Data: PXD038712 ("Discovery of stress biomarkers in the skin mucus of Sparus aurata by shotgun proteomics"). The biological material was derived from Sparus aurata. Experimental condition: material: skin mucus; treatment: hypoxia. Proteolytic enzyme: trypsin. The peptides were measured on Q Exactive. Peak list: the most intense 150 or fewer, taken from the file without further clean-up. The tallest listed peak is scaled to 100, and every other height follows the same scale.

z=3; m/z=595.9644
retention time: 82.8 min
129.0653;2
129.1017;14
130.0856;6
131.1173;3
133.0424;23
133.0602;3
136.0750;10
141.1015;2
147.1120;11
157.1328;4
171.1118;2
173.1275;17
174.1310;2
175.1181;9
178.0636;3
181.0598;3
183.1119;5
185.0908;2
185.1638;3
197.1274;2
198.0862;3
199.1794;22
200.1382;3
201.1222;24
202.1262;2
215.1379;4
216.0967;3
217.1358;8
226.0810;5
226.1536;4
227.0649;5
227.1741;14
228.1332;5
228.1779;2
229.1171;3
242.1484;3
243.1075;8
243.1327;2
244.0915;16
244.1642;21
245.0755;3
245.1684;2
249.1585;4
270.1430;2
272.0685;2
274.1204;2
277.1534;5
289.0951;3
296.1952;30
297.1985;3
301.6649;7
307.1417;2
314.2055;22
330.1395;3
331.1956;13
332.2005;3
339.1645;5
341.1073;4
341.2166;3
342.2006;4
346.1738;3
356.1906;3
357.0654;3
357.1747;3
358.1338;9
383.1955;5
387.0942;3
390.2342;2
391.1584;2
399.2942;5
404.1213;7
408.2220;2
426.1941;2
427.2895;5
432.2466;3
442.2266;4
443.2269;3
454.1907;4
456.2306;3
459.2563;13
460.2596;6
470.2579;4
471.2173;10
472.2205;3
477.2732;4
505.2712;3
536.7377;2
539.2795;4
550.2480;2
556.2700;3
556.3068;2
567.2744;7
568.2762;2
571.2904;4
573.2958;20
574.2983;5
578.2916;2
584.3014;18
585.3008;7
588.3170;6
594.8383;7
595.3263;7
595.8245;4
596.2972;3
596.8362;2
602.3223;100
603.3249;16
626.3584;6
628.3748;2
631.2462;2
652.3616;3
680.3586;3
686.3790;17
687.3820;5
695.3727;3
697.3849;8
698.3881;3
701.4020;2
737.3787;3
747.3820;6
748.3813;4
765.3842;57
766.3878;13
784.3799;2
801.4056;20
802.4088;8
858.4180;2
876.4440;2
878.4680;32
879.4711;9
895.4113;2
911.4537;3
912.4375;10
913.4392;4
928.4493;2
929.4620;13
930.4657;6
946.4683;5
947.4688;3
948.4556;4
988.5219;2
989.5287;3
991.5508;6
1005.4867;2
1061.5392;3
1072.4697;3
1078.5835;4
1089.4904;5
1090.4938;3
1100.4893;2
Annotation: y1 +K (147.1120); y2 +P (244.1642); y3 +S (331.1956); y4 +Q (459.2563); y5 +N (573.2958); y6 +L (686.3790); y7 +D (801.4056); y8 +Q (929.4620); y9 +C(cam) (1089.4904); b2 +LL (227.1741); b3 +D (342.2006); b4 +Q (470.2579); b5 +N (584.3014); b6 +L (697.3849); b9 +C(cam)QD (1100.4893); y1-H2O (129.1017); y1-NH3 (130.0856); y2-H2O (226.1536); y4-NH3 (442.2266); y5-NH3 (556.2700); y7-NH3 (784.3799); y8-H2O (911.4537); y8-NH3 (912.4375); y8-H2O(2+) (456.2306); y9-NH3 (1072.4697); y9-NH3(2+) (536.7377); b5-NH3 (567.2744); b6-NH3 (680.3586); a2 (199.1794); a3 (314.2055); a5 (556.3068); int(NQS) (330.1395); int(QNL) (356.1906); int(LDQ) (357.1747); int(DQN) (358.1338); int(C(cam)QD) (404.1213); int(LDQN) (471.2173); imm(C(cam)) (133.0424); b2+i (228.1779); y2+i (245.1684); y3+i (332.2005); y4+i (460.2596); int(LDQN)+i (472.2205); b5-NH3+i (568.2762); y5+i (574.2983); b5+i (585.3008); y6+i (687.3820); b6+i (698.3881); y7+i (802.4088); y8-NH3+i (913.4392); y8+i (930.4657); y9+i (1090.4938)
Plausible peptides:
* LLDQNLC(cam)QDLNQSPK (0.99)
PTMs: carbamidomethylation on C7; Share of listed intensity explained: 39%; Species: Sparus aurata; Order taken from the database: none
Probably mixed in: LSLLYPATTGR/2 at m/z 596.34, with y1 (175.1181); b2 (201.1222); b4 (427.2895); y5 (505.2712); y6 (602.3223); y7 (765.3842); y8 (878.4680); y9 (991.5508); y10 (1078.5835)